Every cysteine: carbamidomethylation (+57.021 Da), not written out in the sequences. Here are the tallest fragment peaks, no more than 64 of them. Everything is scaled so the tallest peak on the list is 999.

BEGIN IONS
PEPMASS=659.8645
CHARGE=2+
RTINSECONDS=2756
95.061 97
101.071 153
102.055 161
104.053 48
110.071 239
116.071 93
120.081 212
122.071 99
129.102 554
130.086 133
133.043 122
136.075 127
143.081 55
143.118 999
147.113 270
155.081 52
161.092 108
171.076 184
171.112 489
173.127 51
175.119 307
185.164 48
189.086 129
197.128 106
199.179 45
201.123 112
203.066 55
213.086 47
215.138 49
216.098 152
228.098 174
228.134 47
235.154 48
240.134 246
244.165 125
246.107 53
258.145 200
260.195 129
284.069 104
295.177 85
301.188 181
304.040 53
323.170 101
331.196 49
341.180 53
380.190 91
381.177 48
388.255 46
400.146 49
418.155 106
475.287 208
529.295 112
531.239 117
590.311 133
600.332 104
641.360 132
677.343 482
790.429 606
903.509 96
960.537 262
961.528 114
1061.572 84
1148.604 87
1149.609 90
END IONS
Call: GLSTGIISDSQIK (very strong, 99%)
Mods: none | Formula: C56H99N15O21 | Error: +0.3 ppm | Species: Homo sapiens | Residues whose order the peaks leave open: G1-L2
Peak labels:
101.071 → imm(Q)
129.102 → y1-H2O
130.086 → y1-NH3
143.118 → a2
147.113 → y1
161.092 → int. ST-CO
171.076 → int. ST-H2O
171.112 → b2
173.127 → int. LS-CO
189.086 → int. ST
201.123 → int. LS
203.066 → int. SD
216.098 → int. SQ
228.098 → int. STG-H2O
240.134 → b3-H2O
246.107 → int. STG
258.145 → b3
260.195 → y2
341.180 → b4-H2O
388.255 → y3
418.155 → int. SDSQ
475.287 → y4
529.295 → b6
590.311 → y5
677.343 → y6
790.429 → y7
903.509 → y8
960.537 → y9
1061.572 → y10
1148.604 → y11
1149.609 → y11 13C

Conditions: The sample is from Homo sapiens. Ion dissociation was performed by HCD.